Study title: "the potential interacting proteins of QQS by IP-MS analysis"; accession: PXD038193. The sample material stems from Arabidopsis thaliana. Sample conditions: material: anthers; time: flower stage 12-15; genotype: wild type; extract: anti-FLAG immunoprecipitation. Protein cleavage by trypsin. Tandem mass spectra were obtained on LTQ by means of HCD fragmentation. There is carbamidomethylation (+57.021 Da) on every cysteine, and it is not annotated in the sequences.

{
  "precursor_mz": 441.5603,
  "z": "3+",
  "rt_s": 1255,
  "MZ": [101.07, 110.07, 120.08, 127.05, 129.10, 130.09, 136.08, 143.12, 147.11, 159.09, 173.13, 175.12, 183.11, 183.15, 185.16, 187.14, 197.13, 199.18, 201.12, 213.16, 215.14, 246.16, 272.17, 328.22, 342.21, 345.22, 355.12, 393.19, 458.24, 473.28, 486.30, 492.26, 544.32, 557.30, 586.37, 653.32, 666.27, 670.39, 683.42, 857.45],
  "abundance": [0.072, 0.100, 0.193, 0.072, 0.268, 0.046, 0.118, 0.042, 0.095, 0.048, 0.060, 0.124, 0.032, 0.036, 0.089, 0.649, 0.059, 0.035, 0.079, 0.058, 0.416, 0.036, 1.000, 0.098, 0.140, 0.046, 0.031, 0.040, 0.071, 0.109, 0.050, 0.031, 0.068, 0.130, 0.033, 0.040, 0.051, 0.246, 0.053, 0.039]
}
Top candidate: CGHPDVLAQVAR (confidence 0.90)
Modified residues: only the fixed ones | Calculated mass: 1321.6561 Da | Intensity explained: 13% | Bonds covered: 7 of 11 | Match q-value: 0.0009 | Order not fixed by the main ion series: C1-H3, P4-V6
Peaks accounted for:
175.12  y1
473.28  y4
110.07  immonium H
101.07  immonium Q
544.32  y5
666.27  b6
345.22  y3
246.16  y2
355.12  b3